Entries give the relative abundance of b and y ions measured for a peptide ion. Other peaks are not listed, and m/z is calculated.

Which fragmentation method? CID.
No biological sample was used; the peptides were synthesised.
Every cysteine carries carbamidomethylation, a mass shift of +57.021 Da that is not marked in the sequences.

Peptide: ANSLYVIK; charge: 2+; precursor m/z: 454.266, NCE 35
m/z = 147.113 | rel_int = 7.1 | ann = y1;
m/z = 186.087 | rel_int = 31.5 | ann = b2;
m/z = 260.197 | rel_int = 9.5 | ann = y2;
m/z = 273.119 | rel_int = 7.9 | ann = b3;
m/z = 318.210 | rel_int = 0.2 | ann = y5++;
m/z = 359.265 | rel_int = 10.9 | ann = y3;
m/z = 386.203 | rel_int = 2.9 | ann = b4;
m/z = 418.747 | rel_int = 7.1 | ann = y7++;
m/z = 522.329 | rel_int = 42.9 | ann = y4;
m/z = 549.267 | rel_int = 2.4 | ann = b5;
m/z = 635.413 | rel_int = 19.7 | ann = y5;
m/z = 648.335 | rel_int = 4.1 | ann = b6;
m/z = 722.445 | rel_int = 100.0 | ann = y6;
m/z = 761.419 | rel_int = 7.1 | ann = b7;
m/z = 836.488 | rel_int = 3.0 | ann = y7

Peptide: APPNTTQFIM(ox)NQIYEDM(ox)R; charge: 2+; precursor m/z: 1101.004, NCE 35
m/z = 322.154 | rel_int = 12.2 | ann = y2;
m/z = 380.193 | rel_int = 6.1 | ann = b4;
m/z = 437.181 | rel_int = 20.4 | ann = y3;
m/z = 481.241 | rel_int = 6.1 | ann = b5;
m/z = 566.224 | rel_int = 25.1 | ann = y4;
m/z = 582.288 | rel_int = 8.0 | ann = b6;
m/z = 616.258 | rel_int = 3.5 | ann = y9++;
m/z = 672.800 | rel_int = 2.4 | ann = y10++;
m/z = 710.347 | rel_int = 19.7 | ann = b7;
m/z = 729.287 | rel_int = 67.5 | ann = y5;
m/z = 746.334 | rel_int = 0.7 | ann = y11++;
m/z = 810.363 | rel_int = 4.1 | ann = y12++;
m/z = 842.371 | rel_int = 39.8 | ann = y6;
m/z = 857.415 | rel_int = 23.3 | ann = b8;
m/z = 860.887 | rel_int = 3.5 | ann = y13++;
m/z = 911.411 | rel_int = 6.2 | ann = y14++;
m/z = 968.432 | rel_int = 5.9 | ann = y15++;
m/z = 970.430 | rel_int = 69.6 | ann = y7;
m/z = 970.499 | rel_int = 69.6 | ann = b9;
m/z = 1016.959 | rel_int = 76.0 | ann = y16++;
m/z = 1065.485 | rel_int = 100.0 | ann = y17++;
m/z = 1084.473 | rel_int = 50.2 | ann = y8;
m/z = 1117.535 | rel_int = 3.4 | ann = b10;
m/z = 1231.508 | rel_int = 70.6 | ann = y9;
m/z = 1231.578 | rel_int = 70.6 | ann = b11;
m/z = 1344.592 | rel_int = 38.0 | ann = y10;
m/z = 1359.636 | rel_int = 14.5 | ann = b12;
m/z = 1472.720 | rel_int = 53.7 | ann = b13;
m/z = 1491.661 | rel_int = 46.1 | ann = y11;
m/z = 1619.719 | rel_int = 33.2 | ann = y12;
m/z = 1635.784 | rel_int = 24.2 | ann = b14;
m/z = 1720.767 | rel_int = 12.5 | ann = y13;
m/z = 1764.826 | rel_int = 13.4 | ann = b15;
m/z = 1821.815 | rel_int = 10.9 | ann = y14;
m/z = 1879.853 | rel_int = 29.7 | ann = b16;
m/z = 1935.858 | rel_int = 4.7 | ann = y15

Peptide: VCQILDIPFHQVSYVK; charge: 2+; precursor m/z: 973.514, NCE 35
m/z = 388.165 | rel_int = 4.8 | ann = b3;
m/z = 409.245 | rel_int = 1.4 | ann = y3;
m/z = 496.277 | rel_int = 4.1 | ann = y4;
m/z = 501.249 | rel_int = 5.2 | ann = b4;
m/z = 504.269 | rel_int = 0.5 | ann = y8++;
m/z = 552.795 | rel_int = 1.7 | ann = y9++;
m/z = 595.345 | rel_int = 3.1 | ann = y5;
m/z = 609.338 | rel_int = 2.8 | ann = y10++;
m/z = 612.316 | rel_int = 2.2 | ann = b10++;
m/z = 614.333 | rel_int = 5.4 | ann = b5;
m/z = 676.345 | rel_int = 0.6 | ann = b11++;
m/z = 723.393 | rel_int = 5.9 | ann = y12++;
m/z = 723.404 | rel_int = 5.9 | ann = y6;
m/z = 729.360 | rel_int = 14.0 | ann = b6;
m/z = 769.395 | rel_int = 0.7 | ann = b13++;
m/z = 779.935 | rel_int = 2.2 | ann = y13++;
m/z = 842.444 | rel_int = 16.4 | ann = b7;
m/z = 843.964 | rel_int = 7.0 | ann = y14++;
m/z = 850.927 | rel_int = 2.7 | ann = b14++;
m/z = 860.462 | rel_int = 6.8 | ann = y7;
m/z = 900.461 | rel_int = 2.4 | ann = b15++;
m/z = 923.980 | rel_int = 4.6 | ann = y15++;
m/z = 939.497 | rel_int = 0.4 | ann = b8;
m/z = 1007.531 | rel_int = 1.9 | ann = y8;
m/z = 1086.565 | rel_int = 2.9 | ann = b9;
m/z = 1104.584 | rel_int = 100.0 | ann = y9;
m/z = 1217.668 | rel_int = 27.5 | ann = y10;
m/z = 1223.624 | rel_int = 3.2 | ann = b10;
m/z = 1332.695 | rel_int = 25.6 | ann = y11;
m/z = 1351.683 | rel_int = 3.2 | ann = b11;
m/z = 1445.779 | rel_int = 18.5 | ann = y12;
m/z = 1450.751 | rel_int = 6.5 | ann = b12;
m/z = 1537.783 | rel_int = 1.9 | ann = b13;
m/z = 1558.863 | rel_int = 3.6 | ann = y13;
m/z = 1686.921 | rel_int = 1.1 | ann = y14;
m/z = 1700.846 | rel_int = 2.0 | ann = b14;
m/z = 1799.915 | rel_int = 2.9 | ann = b15;
m/z = 1846.952 | rel_int = 0.1 | ann = y15

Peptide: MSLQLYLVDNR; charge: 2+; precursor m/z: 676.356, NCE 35
m/z = 219.080 | rel_int = 10.2 | ann = b2;
m/z = 289.162 | rel_int = 34.7 | ann = y2;
m/z = 332.164 | rel_int = 13.1 | ann = b3;
m/z = 390.206 | rel_int = 5.5 | ann = y6++;
m/z = 404.189 | rel_int = 39.6 | ann = y3;
m/z = 460.222 | rel_int = 17.5 | ann = b4;
m/z = 503.257 | rel_int = 46.0 | ann = y4;
m/z = 510.777 | rel_int = 14.9 | ann = y8++;
m/z = 567.319 | rel_int = 15.8 | ann = y9++;
m/z = 573.307 | rel_int = 40.9 | ann = b5;
m/z = 610.835 | rel_int = 23.7 | ann = y10++;
m/z = 616.341 | rel_int = 64.1 | ann = y5;
m/z = 736.370 | rel_int = 12.8 | ann = b6;
m/z = 779.405 | rel_int = 100.0 | ann = y6;
m/z = 849.454 | rel_int = 29.0 | ann = b7;
m/z = 892.489 | rel_int = 77.3 | ann = y7;
m/z = 948.522 | rel_int = 34.1 | ann = b8;
m/z = 1020.547 | rel_int = 38.4 | ann = y8;
m/z = 1063.549 | rel_int = 23.4 | ann = b9;
m/z = 1133.631 | rel_int = 12.1 | ann = y9;
m/z = 1177.592 | rel_int = 8.3 | ann = b10;
m/z = 1220.663 | rel_int = 5.0 | ann = y10

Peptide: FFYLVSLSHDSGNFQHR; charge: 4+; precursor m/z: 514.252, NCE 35
m/z = 147.417 | rel_int = 0.1 | ann = y3+++;
m/z = 175.119 | rel_int = 1.0 | ann = y1;
m/z = 196.440 | rel_int = 0.1 | ann = y4+++;
m/z = 234.454 | rel_int = 0.2 | ann = y5+++;
m/z = 282.472 | rel_int = 0.2 | ann = y7+++;
m/z = 294.156 | rel_int = 0.6 | ann = y4++;
m/z = 295.144 | rel_int = 9.8 | ann = b2;
m/z = 312.178 | rel_int = 0.7 | ann = y2;
m/z = 351.178 | rel_int = 0.4 | ann = y5++;
m/z = 366.501 | rel_int = 0.3 | ann = y9+++;
m/z = 379.688 | rel_int = 0.4 | ann = y6++;
m/z = 395.511 | rel_int = 0.8 | ann = y10+++;
m/z = 423.204 | rel_int = 1.7 | ann = y7++;
m/z = 433.206 | rel_int = 1.2 | ann = y11+++;
m/z = 440.236 | rel_int = 1.8 | ann = y3;
m/z = 458.207 | rel_int = 3.7 | ann = b3;
m/z = 462.217 | rel_int = 5.2 | ann = y12+++;
m/z = 495.239 | rel_int = 21.4 | ann = y13+++;
m/z = 532.934 | rel_int = 9.8 | ann = y14+++;
m/z = 549.247 | rel_int = 1.5 | ann = y9++;
m/z = 571.292 | rel_int = 0.8 | ann = b4;
m/z = 587.289 | rel_int = 100.0 | ann = y15+++;
m/z = 587.305 | rel_int = 100.0 | ann = y4;
m/z = 592.763 | rel_int = 3.5 | ann = y10++;
m/z = 605.301 | rel_int = 0.7 | ann = b10++;
m/z = 636.311 | rel_int = 9.2 | ann = y16+++;
m/z = 648.817 | rel_int = 0.3 | ann = b11++;
m/z = 649.305 | rel_int = 2.7 | ann = y11++;
m/z = 670.360 | rel_int = 1.5 | ann = b5;
m/z = 677.327 | rel_int = 1.3 | ann = b12++;
m/z = 692.821 | rel_int = 10.4 | ann = y12++;
m/z = 701.348 | rel_int = 0.3 | ann = y5;
m/z = 734.349 | rel_int = 0.6 | ann = b13++;
m/z = 742.355 | rel_int = 16.5 | ann = y13++;
m/z = 757.392 | rel_int = 0.3 | ann = b6;
m/z = 758.369 | rel_int = 0.2 | ann = y6;
m/z = 798.898 | rel_int = 1.9 | ann = y14++;
m/z = 807.883 | rel_int = 0.1 | ann = b14++;
m/z = 845.401 | rel_int = 0.1 | ann = y7;
m/z = 870.476 | rel_int = 0.1 | ann = b7;
m/z = 880.429 | rel_int = 0.4 | ann = y15++;
m/z = 940.442 | rel_int = 0.1 | ann = b16++;
m/z = 957.508 | rel_int = 0.1 | ann = b8;
m/z = 960.428 | rel_int = 0.1 | ann = y8;
m/z = 1094.567 | rel_int = 0.1 | ann = b9;
m/z = 1184.519 | rel_int = 0.1 | ann = y10;
m/z = 1209.594 | rel_int = 0.1 | ann = b10;
m/z = 1353.647 | rel_int = 0.1 | ann = b12

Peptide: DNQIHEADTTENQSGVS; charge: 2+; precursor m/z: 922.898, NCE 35
m/z = 349.172 | rel_int = 1.3 | ann = y4;
m/z = 358.136 | rel_int = 1.4 | ann = b3;
m/z = 462.196 | rel_int = 0.2 | ann = b8++;
m/z = 471.220 | rel_int = 1.1 | ann = b4;
m/z = 477.230 | rel_int = 1.7 | ann = y5;
m/z = 512.720 | rel_int = 0.1 | ann = b9++;
m/z = 563.244 | rel_int = 1.3 | ann = b10++;
m/z = 591.273 | rel_int = 5.7 | ann = y6;
m/z = 608.279 | rel_int = 1.5 | ann = b5;
m/z = 684.787 | rel_int = 0.8 | ann = b12++;
m/z = 720.316 | rel_int = 3.7 | ann = y7;
m/z = 737.321 | rel_int = 3.8 | ann = b6;
m/z = 748.816 | rel_int = 4.2 | ann = b13++;
m/z = 792.332 | rel_int = 13.5 | ann = b14++;
m/z = 808.358 | rel_int = 12.7 | ann = b7;
m/z = 808.363 | rel_int = 12.7 | ann = y15++;
m/z = 820.843 | rel_int = 7.8 | ann = b15++;
m/z = 821.364 | rel_int = 16.7 | ann = y8;
m/z = 865.385 | rel_int = 0.9 | ann = y16++;
m/z = 870.377 | rel_int = 100.0 | ann = b16++;
m/z = 1024.433 | rel_int = 9.6 | ann = b9;
m/z = 1037.438 | rel_int = 3.0 | ann = y10;
m/z = 1108.475 | rel_int = 2.8 | ann = y11;
m/z = 1125.481 | rel_int = 4.3 | ann = b10;
m/z = 1237.518 | rel_int = 2.9 | ann = y12;
m/z = 1254.523 | rel_int = 14.0 | ann = b11;
m/z = 1368.566 | rel_int = 4.9 | ann = b12;
m/z = 1374.577 | rel_int = 2.4 | ann = y13;
m/z = 1487.661 | rel_int = 0.7 | ann = y14;
m/z = 1496.625 | rel_int = 7.0 | ann = b13;
m/z = 1583.657 | rel_int = 1.1 | ann = b14;
m/z = 1640.678 | rel_int = 0.2 | ann = b15